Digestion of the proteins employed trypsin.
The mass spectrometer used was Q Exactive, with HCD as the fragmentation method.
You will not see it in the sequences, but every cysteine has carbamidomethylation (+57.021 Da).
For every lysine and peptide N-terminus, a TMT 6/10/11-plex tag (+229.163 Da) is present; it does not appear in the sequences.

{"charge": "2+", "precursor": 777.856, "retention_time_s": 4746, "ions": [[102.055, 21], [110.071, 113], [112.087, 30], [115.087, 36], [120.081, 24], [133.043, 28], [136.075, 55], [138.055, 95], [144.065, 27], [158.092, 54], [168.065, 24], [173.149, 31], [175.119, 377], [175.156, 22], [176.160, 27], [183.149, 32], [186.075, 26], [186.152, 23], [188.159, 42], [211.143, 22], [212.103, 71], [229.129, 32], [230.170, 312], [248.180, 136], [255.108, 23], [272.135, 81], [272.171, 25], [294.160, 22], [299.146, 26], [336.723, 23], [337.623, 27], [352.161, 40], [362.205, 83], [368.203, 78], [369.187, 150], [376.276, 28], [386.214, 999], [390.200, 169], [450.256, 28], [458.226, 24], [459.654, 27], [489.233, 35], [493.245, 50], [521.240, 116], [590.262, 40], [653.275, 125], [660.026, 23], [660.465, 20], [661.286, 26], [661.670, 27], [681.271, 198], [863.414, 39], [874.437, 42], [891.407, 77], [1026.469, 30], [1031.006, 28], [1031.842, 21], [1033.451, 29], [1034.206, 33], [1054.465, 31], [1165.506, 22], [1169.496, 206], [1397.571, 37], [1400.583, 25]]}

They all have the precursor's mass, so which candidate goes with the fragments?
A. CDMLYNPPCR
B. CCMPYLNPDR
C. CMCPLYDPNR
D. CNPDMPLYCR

Candidate C. The b and y ions that match come to 4 for A, 6 for B, 10 for C and 3 for D.

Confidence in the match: 0.99
Assigned peaks:
175.119 → y1
386.214 → y3
874.437 → y7
1165.506 → y9
390.200 → b1
521.240 → b2
681.271 → b3
891.407 → b5
1054.465 → b6
1169.496 → b7
158.092 → y1-NH3
272.135 → y2-NH3
368.203 → y3-H2O
369.187 → y3-NH3
362.205 → a1
493.245 → a2
653.275 → a3
863.414 → a5
1026.469 → a6
183.149 → internal PL-CO
211.143 → internal PL
212.103 → internal PN
489.233 → internal PLYD
112.087 → imm. R-NH3
133.043 → imm. C(cam)
136.075 → imm. Y
230.170 → intact tag